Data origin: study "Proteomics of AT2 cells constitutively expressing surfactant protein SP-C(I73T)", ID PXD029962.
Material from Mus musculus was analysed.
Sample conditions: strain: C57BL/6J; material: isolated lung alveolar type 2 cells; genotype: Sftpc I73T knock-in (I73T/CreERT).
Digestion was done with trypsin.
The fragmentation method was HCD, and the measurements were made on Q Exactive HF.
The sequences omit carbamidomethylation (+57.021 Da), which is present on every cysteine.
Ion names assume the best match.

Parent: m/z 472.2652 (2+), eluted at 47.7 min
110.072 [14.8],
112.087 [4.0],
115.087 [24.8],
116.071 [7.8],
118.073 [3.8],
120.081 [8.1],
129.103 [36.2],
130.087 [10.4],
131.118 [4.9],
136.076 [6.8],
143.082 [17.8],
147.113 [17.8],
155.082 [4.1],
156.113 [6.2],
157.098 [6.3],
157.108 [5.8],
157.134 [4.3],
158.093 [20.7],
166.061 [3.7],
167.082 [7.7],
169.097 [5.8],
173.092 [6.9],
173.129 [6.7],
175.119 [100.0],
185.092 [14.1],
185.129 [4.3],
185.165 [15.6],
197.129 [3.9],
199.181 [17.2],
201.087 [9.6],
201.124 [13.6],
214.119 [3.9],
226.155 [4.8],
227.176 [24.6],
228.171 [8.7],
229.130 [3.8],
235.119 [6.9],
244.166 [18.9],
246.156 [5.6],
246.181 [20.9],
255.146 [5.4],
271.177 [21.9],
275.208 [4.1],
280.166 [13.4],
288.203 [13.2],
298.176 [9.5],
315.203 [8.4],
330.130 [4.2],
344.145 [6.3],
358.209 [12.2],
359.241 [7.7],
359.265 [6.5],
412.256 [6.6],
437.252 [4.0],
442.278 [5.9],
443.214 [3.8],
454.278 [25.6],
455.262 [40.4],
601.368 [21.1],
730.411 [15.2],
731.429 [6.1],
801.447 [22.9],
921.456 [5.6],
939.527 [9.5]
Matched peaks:
* 175.119 = y1
* 246.156 = y2
* 359.241 = y3
* 601.368 = y5
* 730.411 = y6
* 801.447 = y7
* 143.082 = b2
* 214.119 = b3
* 157.108 = y1-H2O
* 158.093 = y1-NH3
* 229.130 = y2-NH3
* 115.087 = a2
* 330.130 = AEE internal
* 443.214 = AEEL internal
* 112.087 = Imm-R-NH3
Top candidate: AAAEELLAR
Match confidence: 0.99
Chemical formula: C40H70N12O14 | Mass error: +2.5 ppm | Bonds covered: 6 of 8 | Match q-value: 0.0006 | Residues whose order the peaks leave open: E5-L6